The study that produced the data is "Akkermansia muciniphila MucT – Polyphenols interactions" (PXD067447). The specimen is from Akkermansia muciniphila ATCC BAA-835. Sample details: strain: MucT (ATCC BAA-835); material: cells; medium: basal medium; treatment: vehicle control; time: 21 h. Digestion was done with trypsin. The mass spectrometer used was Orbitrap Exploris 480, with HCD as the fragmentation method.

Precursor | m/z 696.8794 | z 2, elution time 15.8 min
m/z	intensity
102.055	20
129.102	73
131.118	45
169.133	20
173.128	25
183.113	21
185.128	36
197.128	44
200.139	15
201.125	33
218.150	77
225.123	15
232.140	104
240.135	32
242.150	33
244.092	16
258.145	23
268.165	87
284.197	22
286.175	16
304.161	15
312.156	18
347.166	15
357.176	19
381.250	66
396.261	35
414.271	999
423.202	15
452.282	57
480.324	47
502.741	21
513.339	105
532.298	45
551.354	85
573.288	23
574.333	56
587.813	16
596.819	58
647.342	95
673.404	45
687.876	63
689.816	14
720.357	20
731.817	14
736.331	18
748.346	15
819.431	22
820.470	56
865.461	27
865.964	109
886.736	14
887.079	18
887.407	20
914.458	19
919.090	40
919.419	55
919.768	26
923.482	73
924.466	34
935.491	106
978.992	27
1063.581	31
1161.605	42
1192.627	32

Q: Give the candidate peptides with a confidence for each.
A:
1. VTEKDFVKVDGR 99%

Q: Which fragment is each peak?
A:
ion	m/z
y2	232.140
y3	347.166
y5	574.333
y6	673.404
y7	820.470
y8	935.491
y9	1063.581
y9^2	532.298
y10	1192.627
y10^2	596.819
y11^2	647.342
b2	201.125
b5	573.288
b6	720.357
b7	819.431
b10	1161.605
y10-18^2	587.813
b2-18	183.113
b3-18	312.156
a2	173.128
parent-18^2	687.876
imm. E	102.055

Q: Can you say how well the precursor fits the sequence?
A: The computed m/z is 696.8777; the error is therefore +2.4 ppm.